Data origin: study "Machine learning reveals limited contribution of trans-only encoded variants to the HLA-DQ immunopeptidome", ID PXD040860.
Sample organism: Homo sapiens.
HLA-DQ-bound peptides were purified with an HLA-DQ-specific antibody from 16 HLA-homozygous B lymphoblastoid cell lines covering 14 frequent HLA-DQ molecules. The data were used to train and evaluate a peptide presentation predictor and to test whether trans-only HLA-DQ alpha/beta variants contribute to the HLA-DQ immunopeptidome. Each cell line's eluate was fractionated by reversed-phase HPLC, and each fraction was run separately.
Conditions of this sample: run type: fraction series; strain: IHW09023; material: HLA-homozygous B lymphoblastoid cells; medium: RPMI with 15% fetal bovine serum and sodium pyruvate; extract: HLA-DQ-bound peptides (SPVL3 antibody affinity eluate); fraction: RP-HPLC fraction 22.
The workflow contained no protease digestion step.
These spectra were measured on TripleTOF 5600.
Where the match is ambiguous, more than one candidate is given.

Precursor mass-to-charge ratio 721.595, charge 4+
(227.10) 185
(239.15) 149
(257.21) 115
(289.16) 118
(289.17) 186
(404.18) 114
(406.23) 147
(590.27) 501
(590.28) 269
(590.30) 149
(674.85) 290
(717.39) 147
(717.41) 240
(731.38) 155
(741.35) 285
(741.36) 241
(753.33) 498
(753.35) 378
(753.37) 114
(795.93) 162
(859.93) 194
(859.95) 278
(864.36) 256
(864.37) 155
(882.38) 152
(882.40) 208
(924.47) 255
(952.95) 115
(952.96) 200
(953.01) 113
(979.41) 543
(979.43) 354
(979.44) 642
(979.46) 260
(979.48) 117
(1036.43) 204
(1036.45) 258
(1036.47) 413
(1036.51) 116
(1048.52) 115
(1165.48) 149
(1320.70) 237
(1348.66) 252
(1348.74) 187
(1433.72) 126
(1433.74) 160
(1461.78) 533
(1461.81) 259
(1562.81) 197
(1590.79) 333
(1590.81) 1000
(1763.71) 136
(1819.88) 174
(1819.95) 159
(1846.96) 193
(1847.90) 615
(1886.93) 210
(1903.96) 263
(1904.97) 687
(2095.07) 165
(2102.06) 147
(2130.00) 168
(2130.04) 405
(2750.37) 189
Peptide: AASPREEPRAPWIEQEGPEYWDRN
How sure: 0.99
Formula: C127H183N37O41 | Calculated mass: 2882.3372 Da | Matched intensity: 49% | Bonds covered: 12 of 23 | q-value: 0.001 | Source protein: HLA class I histocompatibility antigen, B alpha chain (HLA-B, P01889) | Residues whose order the peaks leave open: A1-E7, P8-W12, R23-N24
Peak assignments:
(227.10) 185 EP internal
(239.15) 149 ?
(257.21) 115 ?
(289.16) 118 y2
(289.17) 186 ?
(404.18) 114 y3
(406.23) 147 ?
(590.27) 501 y4
(590.28) 269 ?
(590.30) 149 ?
(674.85) 290 b12 2+
(717.39) 147 ?
(717.41) 240 ?
(731.38) 155 b13 2+
(741.35) 285 b7
(741.36) 241 ?
(753.33) 498 y5
(753.35) 378 ?
(753.37) 114 ?
(795.93) 162 b14 2+
(859.93) 194 b15 2+
(859.95) 278 ?
(864.36) 256 y6-H2O
(864.37) 155 ?
(882.38) 152 y6
(882.40) 208 ?
(924.47) 255 b16 2+
(952.95) 115 ?
(952.96) 200 b17 2+
(953.01) 113 ?
(979.41) 543 ?
(979.43) 354 y7
(979.44) 642 ?
(979.46) 260 ?
(979.48) 117 ?
(1036.43) 204 ?
(1036.45) 258 y8
(1036.47) 413 ?
(1036.51) 116 ?
(1048.52) 115 b10-NH3
(1165.48) 149 y9
(1320.70) 237 a12
(1348.66) 252 b12
(1348.74) 187 ?
(1433.72) 126 ?
(1433.74) 160 ?
(1461.78) 533 b13
(1461.81) 259 ?
(1562.81) 197 a14
(1590.79) 333 ?
(1590.81) 1000 b14
(1763.71) 136 ?
(1819.88) 174 ?
(1819.95) 159 ?
(1846.96) 193 ?
(1847.90) 615 b16
(1886.93) 210 b17-H2O
(1903.96) 263 ?
(1904.97) 687 b17
(2095.07) 165 ?
(2102.06) 147 ?
(2130.00) 168 ?
(2130.04) 405 ?
(2750.37) 189 ?